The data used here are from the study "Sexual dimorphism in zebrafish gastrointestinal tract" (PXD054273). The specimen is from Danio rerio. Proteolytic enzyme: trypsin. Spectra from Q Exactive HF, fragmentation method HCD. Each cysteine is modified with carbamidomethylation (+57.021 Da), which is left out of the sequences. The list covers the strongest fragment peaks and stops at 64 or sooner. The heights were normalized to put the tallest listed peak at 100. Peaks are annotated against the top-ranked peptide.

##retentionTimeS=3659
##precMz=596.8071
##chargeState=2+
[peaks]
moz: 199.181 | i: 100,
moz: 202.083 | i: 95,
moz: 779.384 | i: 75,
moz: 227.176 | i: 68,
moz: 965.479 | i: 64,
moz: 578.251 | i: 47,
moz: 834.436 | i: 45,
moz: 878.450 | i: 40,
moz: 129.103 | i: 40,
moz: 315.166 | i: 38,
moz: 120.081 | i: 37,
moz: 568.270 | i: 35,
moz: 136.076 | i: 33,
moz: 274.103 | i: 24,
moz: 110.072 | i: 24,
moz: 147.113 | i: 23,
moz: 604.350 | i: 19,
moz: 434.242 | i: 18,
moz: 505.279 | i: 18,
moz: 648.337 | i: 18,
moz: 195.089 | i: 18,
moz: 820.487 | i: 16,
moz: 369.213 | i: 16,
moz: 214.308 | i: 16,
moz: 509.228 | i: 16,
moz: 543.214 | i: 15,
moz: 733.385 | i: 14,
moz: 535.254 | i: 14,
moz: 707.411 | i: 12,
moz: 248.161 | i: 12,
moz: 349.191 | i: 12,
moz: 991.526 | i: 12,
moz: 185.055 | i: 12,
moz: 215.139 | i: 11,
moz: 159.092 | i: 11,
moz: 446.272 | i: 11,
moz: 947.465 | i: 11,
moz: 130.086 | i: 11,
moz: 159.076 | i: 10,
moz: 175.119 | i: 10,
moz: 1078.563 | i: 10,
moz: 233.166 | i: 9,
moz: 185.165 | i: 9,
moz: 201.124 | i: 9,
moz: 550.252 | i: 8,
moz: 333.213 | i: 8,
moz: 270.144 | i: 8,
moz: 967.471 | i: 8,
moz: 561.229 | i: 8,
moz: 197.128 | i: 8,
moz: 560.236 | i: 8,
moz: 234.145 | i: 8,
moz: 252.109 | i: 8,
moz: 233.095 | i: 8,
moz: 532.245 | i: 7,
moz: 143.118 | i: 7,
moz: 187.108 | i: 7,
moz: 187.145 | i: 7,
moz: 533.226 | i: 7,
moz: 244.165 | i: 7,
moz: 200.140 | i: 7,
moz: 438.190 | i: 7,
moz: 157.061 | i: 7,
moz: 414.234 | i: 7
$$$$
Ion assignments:
| m/z | ion |
|---|---|
| 147.113 | y1 |
| 349.191 | y3 |
| 535.254 | y5 |
| 648.337 | y6 |
| 779.384 | y7 |
| 878.450 | y8 |
| 991.526 | y9 |
| 202.083 | b2 |
| 315.166 | b3 |
| 414.234 | b4 |
| 129.103 | y1-H2O |
| 130.086 | y1-NH3 |
| 185.055 | b2-NH3 |
Best candidate: SNLVMIADAMK - 0.99
Monoisotopic mass: 1191.5992 Da | Intensity explained: 30% | Bonds covered: 7 of 10 | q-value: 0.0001 | From protein: Apolipoprotein Bb, tandem duplicate 1 isoform X1 (apobb.1, A0A8M2B7H0) | Position in protein: 3630-3640 | Precursor neutral mass: 1191.600 Da | Residues the ladder does not order: S1-N2, A7-D8, A9-M10
Probable co-eluting peptide: LLMTEVAWTK (2+), giving b2 227.176, y2 248.161, y3 434.242, y4 505.279, y6 733.385, y7 834.436, y8 965.479, y9 1078.563